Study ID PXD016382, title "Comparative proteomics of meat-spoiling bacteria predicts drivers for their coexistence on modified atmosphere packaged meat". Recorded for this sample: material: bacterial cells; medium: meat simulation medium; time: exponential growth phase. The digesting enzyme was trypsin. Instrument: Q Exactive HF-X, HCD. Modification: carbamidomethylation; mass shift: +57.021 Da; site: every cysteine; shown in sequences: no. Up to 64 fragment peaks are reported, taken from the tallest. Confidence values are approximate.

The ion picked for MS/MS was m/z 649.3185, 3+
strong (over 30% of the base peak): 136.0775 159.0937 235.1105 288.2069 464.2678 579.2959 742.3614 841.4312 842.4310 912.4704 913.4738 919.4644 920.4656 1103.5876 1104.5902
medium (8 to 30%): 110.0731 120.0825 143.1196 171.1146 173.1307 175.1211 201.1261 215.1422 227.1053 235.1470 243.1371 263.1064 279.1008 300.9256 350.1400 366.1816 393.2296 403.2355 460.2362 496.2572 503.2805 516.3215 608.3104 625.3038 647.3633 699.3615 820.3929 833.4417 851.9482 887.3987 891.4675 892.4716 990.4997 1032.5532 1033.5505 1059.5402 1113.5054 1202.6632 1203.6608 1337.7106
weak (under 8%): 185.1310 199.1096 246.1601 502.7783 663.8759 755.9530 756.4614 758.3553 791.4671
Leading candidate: DFSLSHAEPEWMLDLR (confidence 99%)
Chemical formula: C87H128N22O27S
Theoretical neutral mass: 1944.9040 Da
Share of listed intensity explained: 37%
Backbone bonds with an ion: 11 of 15
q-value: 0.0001
Observed mass: 1944.934 Da
Ion assignments: imm(H) (110.0731), imm(F) (120.0825), imm(W) (159.0937), y1 (175.1211), a2 (235.1105), b2 (263.1064), y2 (288.2069), b3 (350.1400), y3 (403.2355), y4 (516.3215), y5 (647.3633), y12++ (742.3614), b7 (758.3553), y6 (833.4417), y14++ (842.4310), b8 (887.3987), y8 (1059.5402), b10 (1113.5054)